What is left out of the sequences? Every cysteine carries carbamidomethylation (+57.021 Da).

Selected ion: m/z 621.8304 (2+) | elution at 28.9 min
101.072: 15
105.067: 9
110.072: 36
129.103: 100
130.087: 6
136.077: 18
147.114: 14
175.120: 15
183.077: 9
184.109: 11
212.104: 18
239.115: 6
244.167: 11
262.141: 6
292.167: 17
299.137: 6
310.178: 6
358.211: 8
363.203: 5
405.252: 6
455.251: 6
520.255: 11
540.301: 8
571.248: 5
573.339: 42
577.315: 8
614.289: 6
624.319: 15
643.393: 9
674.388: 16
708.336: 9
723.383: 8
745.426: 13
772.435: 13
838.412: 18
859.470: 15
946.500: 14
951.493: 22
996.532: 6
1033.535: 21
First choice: YKIDVHENPK
ID confidence: 99%
Could also be: none
Molecular formula: C56H87N15O17; Bond coverage: 8 of 9; Protein match: Heat shock protein homolog SSE1 (MSI3, Q96VB9); Location: 253-262; Taxon: Candida albicans; Order taken from the database: H6-E7
Ion assignments:
129.103  y1-H2O+
110.072  imm. H
951.493  y8+
136.077  imm. Y
838.412  y7+
292.167  b2+
624.319  y5+
147.114  y1+
244.167  y2+
540.301  y9++
358.211  y3+
723.383  y6+
130.087  y1-NH3+
310.178  b5++
405.252  b3+

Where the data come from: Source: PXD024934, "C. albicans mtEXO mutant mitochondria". The sample was sourced from Candida albicans. Cleaved with trypsin. Acquisition: HCD on LTQ Orbitrap Elite.